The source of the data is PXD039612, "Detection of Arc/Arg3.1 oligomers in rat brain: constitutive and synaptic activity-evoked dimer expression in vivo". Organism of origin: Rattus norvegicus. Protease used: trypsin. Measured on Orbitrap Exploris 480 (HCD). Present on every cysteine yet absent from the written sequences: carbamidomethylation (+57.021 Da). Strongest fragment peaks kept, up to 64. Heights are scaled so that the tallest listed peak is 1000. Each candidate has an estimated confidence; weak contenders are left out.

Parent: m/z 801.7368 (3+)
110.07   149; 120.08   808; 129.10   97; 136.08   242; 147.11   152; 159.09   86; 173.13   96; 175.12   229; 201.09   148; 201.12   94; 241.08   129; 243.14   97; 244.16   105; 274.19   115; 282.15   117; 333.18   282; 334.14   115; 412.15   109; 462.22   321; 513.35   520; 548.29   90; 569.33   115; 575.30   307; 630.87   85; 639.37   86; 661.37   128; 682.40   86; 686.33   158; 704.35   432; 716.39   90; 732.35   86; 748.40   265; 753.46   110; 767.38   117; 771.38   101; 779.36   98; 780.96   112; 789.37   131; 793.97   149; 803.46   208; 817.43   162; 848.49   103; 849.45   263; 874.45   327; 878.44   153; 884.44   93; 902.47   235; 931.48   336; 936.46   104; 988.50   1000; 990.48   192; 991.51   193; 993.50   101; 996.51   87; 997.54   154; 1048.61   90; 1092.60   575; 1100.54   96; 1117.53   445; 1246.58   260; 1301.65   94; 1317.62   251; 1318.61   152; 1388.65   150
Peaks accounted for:
y_1+ +K	147.11
y_3+ +GE	333.18
y_4+ +E	462.22
y_5+ +L	575.30
y_6+ +E	704.35
y_7+ +L	817.43
y_8+ +G	874.45
y_9+ +G	931.48
y_10+ +G	988.50
y_11+ +E	1117.53
y_12+ +E	1246.58
y_13+ +A	1317.62
y_14+ +A	1388.65
b_3+ +ADF	334.14
b_7+	732.35
b_8+ +G	789.37
b_9+ +L	902.47
y_1-H2O+	129.10
y_6-H2O+	686.33
y_22-NH3++	1100.54
b_9-H2O+	884.44
b_10-H2O+	997.54
internal TV-CO	173.13
internal AE	201.09
internal TV	201.12
internal LE	243.14
internal PTTVGL	569.33
F immonium	120.08
Call: ADFPTTVGLLAAEEGGGLELEGEK
Posterior probability: 0.99
Chemical formula: C105H167N25O39; Precursor mass error: +1.4 ppm; Observed mass: 2402.189 Da; Order taken from the database: A1-F3, P4-V7, G22-E23